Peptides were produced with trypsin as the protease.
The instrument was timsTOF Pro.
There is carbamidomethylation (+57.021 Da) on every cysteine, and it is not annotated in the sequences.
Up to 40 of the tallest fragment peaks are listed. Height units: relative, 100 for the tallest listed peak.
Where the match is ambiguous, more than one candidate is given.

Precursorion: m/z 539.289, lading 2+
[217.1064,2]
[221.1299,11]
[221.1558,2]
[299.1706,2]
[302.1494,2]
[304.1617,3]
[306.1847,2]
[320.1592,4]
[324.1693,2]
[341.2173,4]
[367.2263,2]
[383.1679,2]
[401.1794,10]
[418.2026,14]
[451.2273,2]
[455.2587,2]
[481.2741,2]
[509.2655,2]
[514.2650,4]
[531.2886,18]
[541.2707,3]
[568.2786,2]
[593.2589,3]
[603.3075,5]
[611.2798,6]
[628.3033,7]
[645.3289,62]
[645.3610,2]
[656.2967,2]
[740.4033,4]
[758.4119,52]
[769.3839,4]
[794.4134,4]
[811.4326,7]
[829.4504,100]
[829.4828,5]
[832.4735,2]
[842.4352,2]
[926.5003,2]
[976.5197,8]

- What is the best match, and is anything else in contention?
  #1 TFALNINER: 99%

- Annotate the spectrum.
  a2	221.13
int(ALN)	299.17
b3-H2O	302.15
y2	304.16
b3	320.16
int(LNI)	341.22
y3-NH3	401.18
y3	418.20
int(LNIN)	455.26
y4-NH3	514.27
y4	531.29
y5-NH3	628.30
y5	645.33
y6-H2O	740.40
y6	758.41
y7-H2O	811.43
y7	829.45
y8	976.52